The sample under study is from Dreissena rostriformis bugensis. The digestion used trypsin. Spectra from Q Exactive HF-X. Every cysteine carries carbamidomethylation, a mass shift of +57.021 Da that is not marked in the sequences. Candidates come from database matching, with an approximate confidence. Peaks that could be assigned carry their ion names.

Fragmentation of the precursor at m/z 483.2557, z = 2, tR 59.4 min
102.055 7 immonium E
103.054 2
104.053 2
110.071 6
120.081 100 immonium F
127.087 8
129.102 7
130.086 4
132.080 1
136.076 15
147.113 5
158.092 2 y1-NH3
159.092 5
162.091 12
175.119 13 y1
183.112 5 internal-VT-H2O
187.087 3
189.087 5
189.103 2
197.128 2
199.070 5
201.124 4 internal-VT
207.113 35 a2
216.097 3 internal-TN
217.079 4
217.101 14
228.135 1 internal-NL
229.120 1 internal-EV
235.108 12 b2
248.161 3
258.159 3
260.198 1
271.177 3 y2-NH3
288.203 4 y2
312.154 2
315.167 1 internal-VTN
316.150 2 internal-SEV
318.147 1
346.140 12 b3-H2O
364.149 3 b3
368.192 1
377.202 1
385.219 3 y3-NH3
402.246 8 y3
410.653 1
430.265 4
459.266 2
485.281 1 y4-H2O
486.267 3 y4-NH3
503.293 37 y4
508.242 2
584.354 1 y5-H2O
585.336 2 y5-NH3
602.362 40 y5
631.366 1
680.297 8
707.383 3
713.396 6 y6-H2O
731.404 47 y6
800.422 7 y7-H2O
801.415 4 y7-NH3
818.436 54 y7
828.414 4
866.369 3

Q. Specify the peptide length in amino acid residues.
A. A total of 8 residues.

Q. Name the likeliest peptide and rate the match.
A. FSEVTNLR (prob. 0.99)

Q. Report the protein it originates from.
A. Uncharacterized protein (DPMN_097428, A0A9D4LA92, Dreissena polymorpha), residues 433 to 440; the same sequence is also encoded elsewhere (other genes: 2).

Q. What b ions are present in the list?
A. b2 and b3.